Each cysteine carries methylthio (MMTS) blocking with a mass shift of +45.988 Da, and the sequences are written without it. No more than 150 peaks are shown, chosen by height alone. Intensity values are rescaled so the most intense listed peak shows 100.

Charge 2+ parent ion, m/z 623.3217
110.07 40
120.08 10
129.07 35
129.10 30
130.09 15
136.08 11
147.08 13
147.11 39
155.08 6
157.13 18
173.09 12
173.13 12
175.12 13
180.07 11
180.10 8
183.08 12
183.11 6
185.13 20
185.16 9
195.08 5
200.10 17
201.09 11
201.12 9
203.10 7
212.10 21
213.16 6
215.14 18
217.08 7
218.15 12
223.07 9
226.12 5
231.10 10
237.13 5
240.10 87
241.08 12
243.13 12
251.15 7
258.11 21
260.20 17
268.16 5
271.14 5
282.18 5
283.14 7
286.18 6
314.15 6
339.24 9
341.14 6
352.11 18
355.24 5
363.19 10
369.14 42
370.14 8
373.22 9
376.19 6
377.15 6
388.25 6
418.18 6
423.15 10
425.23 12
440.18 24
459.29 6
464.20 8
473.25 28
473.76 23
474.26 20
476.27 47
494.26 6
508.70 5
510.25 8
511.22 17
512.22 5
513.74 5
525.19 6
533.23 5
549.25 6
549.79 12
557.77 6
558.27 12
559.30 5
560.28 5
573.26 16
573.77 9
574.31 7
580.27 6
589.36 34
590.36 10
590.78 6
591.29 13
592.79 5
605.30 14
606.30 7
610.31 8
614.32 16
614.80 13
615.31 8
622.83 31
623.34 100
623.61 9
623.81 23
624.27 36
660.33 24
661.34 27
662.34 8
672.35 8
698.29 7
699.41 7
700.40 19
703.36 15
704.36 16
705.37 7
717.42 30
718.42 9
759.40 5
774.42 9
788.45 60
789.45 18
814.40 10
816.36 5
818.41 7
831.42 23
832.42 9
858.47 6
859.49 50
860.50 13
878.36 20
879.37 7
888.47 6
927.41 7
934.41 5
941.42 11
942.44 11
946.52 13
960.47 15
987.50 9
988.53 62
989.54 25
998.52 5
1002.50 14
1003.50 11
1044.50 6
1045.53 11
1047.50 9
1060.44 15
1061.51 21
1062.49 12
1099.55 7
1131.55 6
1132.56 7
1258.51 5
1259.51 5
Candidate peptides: {"EQEAAQISELK": "secure"}
Mods: none
Calculated monoisotopic mass: 1244.6248 Da
Mass error: +3.2 ppm
Bond coverage: 8 of 10
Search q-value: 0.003
Protein's organism: Rattus norvegicus
Measured neutral mass: 1244.629 Da
Order taken from the database: E1-Q2, S8-E9
Peak labels:
y1: 147.11
y2: 260.20
y4: 476.27
y5: 589.36
y6: 717.42
y7: 788.45
y8: 859.49
y9: 988.53
b2: 258.11
y1-H2O: 129.10
y1-NH3: 130.09
y5-H2O^2+: 286.18
y6-H2O: 699.41
y6-NH3: 700.40
y10-NH3: 1099.55
y10-H2O^2+: 549.79
b2-H2O: 240.10
b2-NH3: 241.08
b3-H2O: 369.14
b4-H2O: 440.18
b5-H2O: 511.22
parent-H2O^2+: 614.32
parent-NH3^2+: 614.80
int AAQ: 271.14
b3-H2O 13C: 370.14
b5-H2O 13C: 512.22
y5 13C: 590.36
y6 13C: 718.42
y7 13C: 789.45
y9 13C: 989.54

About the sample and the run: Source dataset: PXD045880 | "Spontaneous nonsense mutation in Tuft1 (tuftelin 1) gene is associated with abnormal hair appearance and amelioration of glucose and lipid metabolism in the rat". The specimen is from Rattus norvegicus. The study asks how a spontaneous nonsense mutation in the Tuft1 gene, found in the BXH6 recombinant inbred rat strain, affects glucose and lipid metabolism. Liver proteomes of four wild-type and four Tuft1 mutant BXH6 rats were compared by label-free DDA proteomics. Digest: trypsin. Which instrument and fragmentation? Orbitrap Exploris 480 and HCD.